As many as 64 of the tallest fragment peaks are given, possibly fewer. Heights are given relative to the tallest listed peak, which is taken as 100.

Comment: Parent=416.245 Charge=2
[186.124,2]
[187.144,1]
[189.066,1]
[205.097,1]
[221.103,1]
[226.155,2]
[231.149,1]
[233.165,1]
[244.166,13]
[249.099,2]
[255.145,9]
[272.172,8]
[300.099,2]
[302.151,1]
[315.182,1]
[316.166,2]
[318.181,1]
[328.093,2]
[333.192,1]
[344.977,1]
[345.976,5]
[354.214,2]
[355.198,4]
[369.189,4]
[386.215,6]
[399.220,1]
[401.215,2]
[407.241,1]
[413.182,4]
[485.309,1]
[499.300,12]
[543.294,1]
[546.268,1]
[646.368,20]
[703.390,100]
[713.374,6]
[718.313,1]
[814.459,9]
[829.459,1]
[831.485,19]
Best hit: KGFINPR
Estimated probability: 0.99
PTMs: none
Backbone bonds with an ion: 5 of 6
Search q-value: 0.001
Source protein: Protein SPA2 (SPA2, P23201)
Organism: Saccharomyces cerevisiae
Precursor neutral mass: 830.475 Da
Peak assignments:
[186.124,2] = b2+
[187.144,1] = n/a
[189.066,1] = n/a
[205.097,1] = int(GF)
[221.103,1] = n/a
[226.155,2] = n/a
[231.149,1] = n/a
[233.165,1] = n/a
[244.166,13] = n/a
[249.099,2] = n/a
[255.145,9] = y2-NH3+
[272.172,8] = y2+
[300.099,2] = n/a
[302.151,1] = n/a
[315.182,1] = b3-H2O+
[316.166,2] = b3-NH3+
[318.181,1] = int(GFI)
[328.093,2] = n/a
[333.192,1] = b3+
[344.977,1] = n/a
[345.976,5] = n/a
[354.214,2] = n/a
[355.198,4] = n/a
[369.189,4] = y3-NH3+
[386.215,6] = y3+
[399.220,1] = n/a
[401.215,2] = n/a
[407.241,1] = parent-H2O++
[413.182,4] = n/a
[485.309,1] = n/a
[499.300,12] = y4+
[543.294,1] = b5-NH3+
[546.268,1] = n/a
[646.368,20] = y5+
[703.390,100] = y6+
[713.374,6] = n/a
[718.313,1] = n/a
[814.459,9] = n/a
[829.459,1] = n/a
[831.485,19] = parent+

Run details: The sample originates from Saccharomyces cerevisiae. Sample conditions: material: affinity pull-down eluate. Proteins were cut into peptides with trypsin. Mass spectrometer: Orbitrap Fusion Lumos. Charge deconvolution was applied to those fragments whose charge was readable.